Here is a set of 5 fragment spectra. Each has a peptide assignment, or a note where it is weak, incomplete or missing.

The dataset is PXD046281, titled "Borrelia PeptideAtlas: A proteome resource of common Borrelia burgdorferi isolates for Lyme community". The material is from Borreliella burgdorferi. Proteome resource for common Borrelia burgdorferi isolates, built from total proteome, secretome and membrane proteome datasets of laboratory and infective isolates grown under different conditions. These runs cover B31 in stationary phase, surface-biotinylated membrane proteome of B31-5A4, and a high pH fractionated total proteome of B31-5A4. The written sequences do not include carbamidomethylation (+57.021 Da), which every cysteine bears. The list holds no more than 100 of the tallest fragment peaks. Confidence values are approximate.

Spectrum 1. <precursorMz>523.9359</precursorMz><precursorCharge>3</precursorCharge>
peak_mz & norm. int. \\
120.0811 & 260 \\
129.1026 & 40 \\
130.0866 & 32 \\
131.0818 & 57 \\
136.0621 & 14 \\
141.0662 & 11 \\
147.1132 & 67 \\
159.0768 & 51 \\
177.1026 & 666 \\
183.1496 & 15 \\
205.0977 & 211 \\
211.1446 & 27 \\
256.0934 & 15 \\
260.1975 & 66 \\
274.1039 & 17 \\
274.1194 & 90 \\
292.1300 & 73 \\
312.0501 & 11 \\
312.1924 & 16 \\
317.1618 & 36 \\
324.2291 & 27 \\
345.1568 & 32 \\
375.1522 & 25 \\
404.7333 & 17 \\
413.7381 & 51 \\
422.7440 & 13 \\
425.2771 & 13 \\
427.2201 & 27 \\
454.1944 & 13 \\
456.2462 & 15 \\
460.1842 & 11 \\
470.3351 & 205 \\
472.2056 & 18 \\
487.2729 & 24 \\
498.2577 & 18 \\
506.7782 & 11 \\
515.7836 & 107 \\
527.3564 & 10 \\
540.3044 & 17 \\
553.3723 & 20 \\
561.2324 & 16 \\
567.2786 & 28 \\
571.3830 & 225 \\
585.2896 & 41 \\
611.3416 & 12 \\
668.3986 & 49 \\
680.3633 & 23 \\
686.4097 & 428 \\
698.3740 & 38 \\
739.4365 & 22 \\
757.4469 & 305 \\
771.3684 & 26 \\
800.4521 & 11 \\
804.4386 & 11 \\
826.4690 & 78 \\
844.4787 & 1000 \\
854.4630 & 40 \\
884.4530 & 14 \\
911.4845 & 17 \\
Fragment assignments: no ion series assigned
Rank 1: unidentified

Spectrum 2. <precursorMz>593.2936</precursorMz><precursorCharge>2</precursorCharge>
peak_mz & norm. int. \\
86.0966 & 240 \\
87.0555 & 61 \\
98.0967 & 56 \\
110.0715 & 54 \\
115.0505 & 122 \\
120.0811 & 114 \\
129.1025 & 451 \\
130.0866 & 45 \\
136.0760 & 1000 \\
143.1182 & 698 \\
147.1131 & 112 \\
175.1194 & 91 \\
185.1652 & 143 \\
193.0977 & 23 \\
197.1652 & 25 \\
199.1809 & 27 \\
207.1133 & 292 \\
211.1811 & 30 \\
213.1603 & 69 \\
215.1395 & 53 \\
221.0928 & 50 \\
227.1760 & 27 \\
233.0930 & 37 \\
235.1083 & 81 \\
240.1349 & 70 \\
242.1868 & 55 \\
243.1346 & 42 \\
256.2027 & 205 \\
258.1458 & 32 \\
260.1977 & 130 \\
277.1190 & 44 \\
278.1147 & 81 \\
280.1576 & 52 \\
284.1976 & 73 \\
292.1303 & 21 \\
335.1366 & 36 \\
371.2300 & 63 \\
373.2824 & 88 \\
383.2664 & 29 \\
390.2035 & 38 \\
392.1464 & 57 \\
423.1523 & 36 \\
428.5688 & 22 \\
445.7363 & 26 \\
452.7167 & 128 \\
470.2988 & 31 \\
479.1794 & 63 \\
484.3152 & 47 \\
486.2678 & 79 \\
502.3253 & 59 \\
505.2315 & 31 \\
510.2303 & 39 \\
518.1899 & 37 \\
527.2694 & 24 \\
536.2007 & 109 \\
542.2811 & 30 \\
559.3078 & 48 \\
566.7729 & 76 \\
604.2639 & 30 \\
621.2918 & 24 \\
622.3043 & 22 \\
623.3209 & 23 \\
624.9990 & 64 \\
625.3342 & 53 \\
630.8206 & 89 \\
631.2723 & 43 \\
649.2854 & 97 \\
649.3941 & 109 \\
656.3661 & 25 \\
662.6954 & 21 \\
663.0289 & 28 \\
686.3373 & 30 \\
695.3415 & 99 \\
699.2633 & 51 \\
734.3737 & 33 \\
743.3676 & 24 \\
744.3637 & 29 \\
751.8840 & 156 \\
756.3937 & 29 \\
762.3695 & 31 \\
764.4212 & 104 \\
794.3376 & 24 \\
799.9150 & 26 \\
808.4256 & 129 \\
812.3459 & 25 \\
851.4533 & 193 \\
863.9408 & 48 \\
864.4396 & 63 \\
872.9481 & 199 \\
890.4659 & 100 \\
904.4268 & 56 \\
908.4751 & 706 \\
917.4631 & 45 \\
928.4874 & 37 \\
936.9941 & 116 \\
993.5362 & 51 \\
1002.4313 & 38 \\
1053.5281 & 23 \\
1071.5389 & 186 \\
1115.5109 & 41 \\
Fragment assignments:
- 86.0966: imm. L/I
- 120.0811: imm. F
- 129.1025: y1-H2O
- 130.0866: y1-NH3
- 136.0760: imm. Y
- 147.1131: y1
- 242.1868: y2-H2O
- 260.1977: y2
- 277.1190: b2
- 373.2824: y3
- 390.2035: int FEI
- 392.1464: int DFE
- 423.1523: int YGSD
- 445.7363: y8-H2O^2
- 479.1794: int SDFE
- 484.3152: y4-H2O
- 502.3253: y4
- 505.2315: int DFEI
- 518.1899: b5-H2O
- 527.2694: y9-H2O^2
- 536.2007: b5
- 649.3941: y5
- 764.4212: y6
- 851.4533: y7
- 890.4659: y8-H2O
- 908.4751: y8
- 1053.5281: y9-H2O
- 1071.5389: y9
Rank 1: [+42.0106]-AYGSDFEILK at M+1 [90%]

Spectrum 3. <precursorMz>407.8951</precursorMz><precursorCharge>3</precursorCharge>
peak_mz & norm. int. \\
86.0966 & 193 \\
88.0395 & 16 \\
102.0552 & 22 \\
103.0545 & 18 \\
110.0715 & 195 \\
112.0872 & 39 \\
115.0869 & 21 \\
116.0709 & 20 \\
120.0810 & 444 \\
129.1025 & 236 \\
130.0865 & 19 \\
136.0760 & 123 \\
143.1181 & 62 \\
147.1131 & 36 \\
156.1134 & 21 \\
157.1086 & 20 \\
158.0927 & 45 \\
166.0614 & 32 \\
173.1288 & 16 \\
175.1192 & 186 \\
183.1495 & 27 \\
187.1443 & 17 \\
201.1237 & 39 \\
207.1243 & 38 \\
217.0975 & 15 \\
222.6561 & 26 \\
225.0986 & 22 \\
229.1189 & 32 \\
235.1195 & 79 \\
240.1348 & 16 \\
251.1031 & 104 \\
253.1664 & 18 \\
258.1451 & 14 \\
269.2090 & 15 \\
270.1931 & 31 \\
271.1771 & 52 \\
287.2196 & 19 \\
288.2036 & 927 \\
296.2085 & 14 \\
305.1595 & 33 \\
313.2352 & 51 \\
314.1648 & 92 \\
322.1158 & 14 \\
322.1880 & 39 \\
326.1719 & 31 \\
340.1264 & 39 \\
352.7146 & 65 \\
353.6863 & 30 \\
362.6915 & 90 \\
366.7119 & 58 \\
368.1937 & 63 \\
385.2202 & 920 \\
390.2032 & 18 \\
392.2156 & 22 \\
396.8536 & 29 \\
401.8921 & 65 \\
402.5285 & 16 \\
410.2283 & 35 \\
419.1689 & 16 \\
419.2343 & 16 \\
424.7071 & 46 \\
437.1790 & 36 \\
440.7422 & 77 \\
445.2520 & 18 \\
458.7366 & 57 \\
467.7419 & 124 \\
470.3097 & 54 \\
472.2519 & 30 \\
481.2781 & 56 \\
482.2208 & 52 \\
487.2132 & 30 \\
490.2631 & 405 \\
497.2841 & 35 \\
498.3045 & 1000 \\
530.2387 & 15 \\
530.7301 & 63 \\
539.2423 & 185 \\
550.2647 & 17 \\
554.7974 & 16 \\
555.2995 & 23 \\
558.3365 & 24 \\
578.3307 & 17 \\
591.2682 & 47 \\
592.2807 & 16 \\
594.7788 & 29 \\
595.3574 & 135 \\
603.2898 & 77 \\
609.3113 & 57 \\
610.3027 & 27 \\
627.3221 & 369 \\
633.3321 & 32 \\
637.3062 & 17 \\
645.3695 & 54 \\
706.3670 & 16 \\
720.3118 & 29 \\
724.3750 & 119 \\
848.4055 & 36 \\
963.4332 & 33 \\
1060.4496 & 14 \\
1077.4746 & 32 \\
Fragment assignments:
- 86.0966: imm. L/I
- 88.0395: imm. D
- 110.0715: imm. H
- 112.0872: imm. R-NH3
- 157.1086: y1-H2O
- 158.0927: y1-NH3
- 175.1192: y1
- 201.1237: int LD-CO
- 207.1243: int PH-CO
- 225.0986: int HS
- 229.1189: int LD
- 235.1195: int PH
- 270.1931: y2-H2O
- 271.1771: y2-NH3
- 288.2036: y2
- 305.1595: y5-H2O^2
- 314.1648: y5^2
- 322.1158: int HSD-H2O
- 326.1719: int DLP
- 340.1264: int HSD
- 353.6863: y6-H2O^2
- 362.6915: y6^2
- 385.2202: y3-H2O
- 410.2283: y7-H2O^2
- 419.2343: y7^2
- 437.1790: int PHSD
- 467.7419: y8-H2O^2
- 472.2519: y4-H2O
- 490.2631: y4
- 550.2647: int PHSDL
- 609.3113: y5-H2O
- 627.3221: y5
- 706.3670: y6-H2O
- 724.3750: y6
Rank 1: [+42.0106]-ILDLPHSDLR at M+1 [99%]

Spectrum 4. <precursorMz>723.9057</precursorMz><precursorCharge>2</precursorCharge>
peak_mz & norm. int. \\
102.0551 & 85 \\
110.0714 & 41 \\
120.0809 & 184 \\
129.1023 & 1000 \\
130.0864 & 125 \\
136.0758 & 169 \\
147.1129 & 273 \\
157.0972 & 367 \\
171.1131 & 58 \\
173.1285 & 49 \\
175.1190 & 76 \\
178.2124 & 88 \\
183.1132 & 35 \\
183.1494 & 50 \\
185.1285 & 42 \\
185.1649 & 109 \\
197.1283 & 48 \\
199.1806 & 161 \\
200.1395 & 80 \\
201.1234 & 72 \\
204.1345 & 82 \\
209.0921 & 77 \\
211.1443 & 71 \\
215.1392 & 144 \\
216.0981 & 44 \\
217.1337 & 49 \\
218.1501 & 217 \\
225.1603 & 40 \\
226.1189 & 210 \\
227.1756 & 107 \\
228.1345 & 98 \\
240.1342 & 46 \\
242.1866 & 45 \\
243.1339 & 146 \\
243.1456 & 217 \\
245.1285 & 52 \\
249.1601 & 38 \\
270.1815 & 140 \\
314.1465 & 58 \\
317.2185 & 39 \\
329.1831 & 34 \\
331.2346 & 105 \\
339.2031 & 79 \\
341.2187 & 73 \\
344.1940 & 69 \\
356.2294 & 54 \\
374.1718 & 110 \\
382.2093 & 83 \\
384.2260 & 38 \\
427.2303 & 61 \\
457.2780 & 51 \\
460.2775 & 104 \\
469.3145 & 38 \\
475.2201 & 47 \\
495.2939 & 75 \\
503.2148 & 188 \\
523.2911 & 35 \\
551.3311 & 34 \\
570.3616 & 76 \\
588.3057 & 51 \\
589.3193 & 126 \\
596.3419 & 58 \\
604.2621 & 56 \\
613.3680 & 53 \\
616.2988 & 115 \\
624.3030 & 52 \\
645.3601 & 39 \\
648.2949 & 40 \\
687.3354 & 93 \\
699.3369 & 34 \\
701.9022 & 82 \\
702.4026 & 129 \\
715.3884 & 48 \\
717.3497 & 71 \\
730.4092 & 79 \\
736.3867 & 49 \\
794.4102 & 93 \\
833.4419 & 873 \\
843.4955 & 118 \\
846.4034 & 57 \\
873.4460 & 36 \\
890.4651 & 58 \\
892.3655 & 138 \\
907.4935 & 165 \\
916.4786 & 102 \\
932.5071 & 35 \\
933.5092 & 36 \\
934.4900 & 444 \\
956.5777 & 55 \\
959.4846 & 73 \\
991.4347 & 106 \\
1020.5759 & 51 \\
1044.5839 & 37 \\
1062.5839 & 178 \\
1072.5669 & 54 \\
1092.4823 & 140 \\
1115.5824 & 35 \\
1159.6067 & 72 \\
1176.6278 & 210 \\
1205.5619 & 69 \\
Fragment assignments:
- 102.0551: imm. E
- 120.0809: imm. F
- 129.1023: y1-H2O
- 130.0864: y1-NH3
- 147.1129: y1
- 200.1395: y2-H2O
- 201.1234: y2-NH3
- 218.1501: y2
- 331.2346: y3
- 344.1940: int NKT
- 356.2294: int LNK
- 374.1718: int PFE
- 457.2780: int LNKT
- 460.2775: y4
- 475.2201: int TPFE
- 503.2148: int PFEE
- 589.3193: y5
- 616.2988: int PFEEL
- 645.3601: y11^2
- 687.3354: int PFEELA
- 736.3867: y6
- 833.4419: y7
- 916.4786: y8-H2O
- 934.4900: y8
- 1044.5839: y9-H2O
- 1062.5839: y9
- 1159.6067: y10-NH3
- 1176.6278: y10
Rank 1: [+42.0106]-LLNKTPFEELAK at M+2 [85%]; [+42.0106]-LLN[+0.9840]KTPFEELAK at M+1 [10%]
A deamidated peptide is hard to tell from a heavier isotope of the unmodified one.

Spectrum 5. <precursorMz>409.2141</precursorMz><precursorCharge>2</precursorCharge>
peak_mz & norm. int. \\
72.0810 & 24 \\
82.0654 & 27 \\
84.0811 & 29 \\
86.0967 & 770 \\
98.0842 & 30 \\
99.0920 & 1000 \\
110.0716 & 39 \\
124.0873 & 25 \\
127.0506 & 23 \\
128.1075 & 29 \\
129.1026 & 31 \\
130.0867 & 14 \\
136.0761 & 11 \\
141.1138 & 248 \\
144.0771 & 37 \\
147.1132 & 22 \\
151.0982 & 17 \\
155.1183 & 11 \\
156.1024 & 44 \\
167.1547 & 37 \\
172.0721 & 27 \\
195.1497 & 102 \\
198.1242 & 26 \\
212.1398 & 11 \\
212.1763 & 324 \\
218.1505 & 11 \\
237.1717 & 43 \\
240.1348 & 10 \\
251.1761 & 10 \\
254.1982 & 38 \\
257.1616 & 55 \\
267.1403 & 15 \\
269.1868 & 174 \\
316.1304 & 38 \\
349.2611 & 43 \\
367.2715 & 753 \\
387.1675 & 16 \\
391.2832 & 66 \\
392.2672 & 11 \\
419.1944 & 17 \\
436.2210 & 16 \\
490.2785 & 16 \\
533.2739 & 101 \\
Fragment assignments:
- 84.0811: imm. K-NH3
- 86.0967: imm. L/I
- 129.1026: y1-H2O
- 130.0867: y1-NH3
- 147.1132: y1
- 218.1505: y2
- 267.1403: y5^2
- 316.1304: int PMS
- 387.1675: int PMSA
- 419.1944: y4-NH3
- 436.2210: y4
- 533.2739: y5
Rank 1: [+42.0106]-EIPMSAK [90%]